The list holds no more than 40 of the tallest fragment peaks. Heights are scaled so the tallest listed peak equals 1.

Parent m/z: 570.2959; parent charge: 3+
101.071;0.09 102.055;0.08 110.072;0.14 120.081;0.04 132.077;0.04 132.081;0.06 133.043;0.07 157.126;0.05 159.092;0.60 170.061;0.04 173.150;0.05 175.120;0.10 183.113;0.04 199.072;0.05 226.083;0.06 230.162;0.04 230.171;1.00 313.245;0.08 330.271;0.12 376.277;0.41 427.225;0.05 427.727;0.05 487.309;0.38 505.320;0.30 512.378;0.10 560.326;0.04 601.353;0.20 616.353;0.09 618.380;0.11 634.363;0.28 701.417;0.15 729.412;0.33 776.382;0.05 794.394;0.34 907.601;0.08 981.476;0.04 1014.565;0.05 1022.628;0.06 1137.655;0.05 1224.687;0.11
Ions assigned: [(376.277, "y1 +K[+229.1629]"), (505.320, "y2 +E"), (634.363, "y3 +E"), (794.394, "y4 +C[+57.0215]"), (487.309, "b2 +K[+229.1629]E"), (601.353, "b3 +N"), (729.412, "b4 +Q"), (616.353, "y3-H2O"), (776.382, "y4-H2O"), (330.271, "a1"), (701.417, "a4"), (101.071, "imm. Q"), (102.055, "imm. E"), (133.043, "imm. C(cam)"), (159.092, "imm. W"), (230.171, "tag ion")]
Shortlist: {"K[+229.1629]ENQWC[+57.0215]EEK[+229.1629]": 0.98}
Precursor mass error: +0.2 ppm | Explained intensity: 75% | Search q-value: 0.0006 | Protein match: S-phase kinase-associated protein 1 (SKP1, P63208) | Observed mass: 1707.866 Da

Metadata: Taxon: Homo sapiens. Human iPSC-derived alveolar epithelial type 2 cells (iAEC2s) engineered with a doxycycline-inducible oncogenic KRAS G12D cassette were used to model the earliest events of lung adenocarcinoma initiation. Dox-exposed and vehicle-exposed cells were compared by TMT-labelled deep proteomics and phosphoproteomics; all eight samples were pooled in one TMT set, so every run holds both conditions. Experimental condition: strain: iPSC line with NKX2-1 GFP and SFTPC tdTomato reporters; material: iPSC-derived alveolar epithelial type 2 cells; genotype: doxycycline-inducible KRAS G12D in AAVS1; extract: whole proteome; tmt mix: doxycycline vs vehicle. Proteins were subjected to digestion with trypsin. For these measurements the instrument was Q Exactive HF-X. Peaks come from MaxQuant's processed lists, in which most multiply charged fragments are given as 1+.